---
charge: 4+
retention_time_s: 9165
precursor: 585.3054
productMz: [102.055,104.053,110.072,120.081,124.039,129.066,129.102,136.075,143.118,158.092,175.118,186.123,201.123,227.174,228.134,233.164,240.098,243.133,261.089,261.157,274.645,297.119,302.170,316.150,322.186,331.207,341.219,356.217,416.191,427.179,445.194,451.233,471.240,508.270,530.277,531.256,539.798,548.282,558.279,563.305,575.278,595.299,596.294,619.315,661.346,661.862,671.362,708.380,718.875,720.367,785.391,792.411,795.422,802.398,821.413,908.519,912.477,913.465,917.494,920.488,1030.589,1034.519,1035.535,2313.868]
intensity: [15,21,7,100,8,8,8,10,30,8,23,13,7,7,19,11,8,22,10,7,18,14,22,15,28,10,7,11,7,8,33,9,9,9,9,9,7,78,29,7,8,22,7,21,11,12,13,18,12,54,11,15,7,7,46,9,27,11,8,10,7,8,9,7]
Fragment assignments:
- y1 +R, 175.12
- y2 +F, 322.19
- y3 +E, 451.23
- y4 +P, 548.28
- y4^2, 274.65
- y5 +A, 619.32
- y6 +T, 720.37
- y7 +T, 821.41
- y8 +V, 920.49
- y9 +N, 1034.52
- b3 +SDI, 316.15
- b4 +E, 445.19
- b5 +I, 558.28
- b6 +L, 671.36
- b7 +M, 802.40
- y1-NH3, 158.09
- y4-H2O, 530.28
- y4-NH3, 531.26
- b4-H2O, 427.18
- internal VT, 201.12
- internal IL, 227.17
- internal LN, 228.13
- internal IE, 243.13
- internal ME, 261.09
- internal VTT, 302.17
- internal LLN, 341.22
- internal IEI, 356.22
- Imm-E, 102.06
- Imm-M, 104.05
- Imm-F, 120.08
Match: SDIEILMEFLLNVTTAPEFR, almost certain, 99%
Modifications: none; Elemental formula: C106H168N24O33S; Mass error: -0.1 ppm; Share of listed intensity explained: 64%; Bonds covered: 14 of 19; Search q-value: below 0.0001

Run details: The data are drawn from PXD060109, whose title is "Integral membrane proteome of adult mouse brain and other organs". Source organism: Mus musculus. The sample: genotype: wild type; material: kidney; extract: integral membrane fraction (carbonate-extracted); time: adult. Proteins were cut into peptides with trypsin.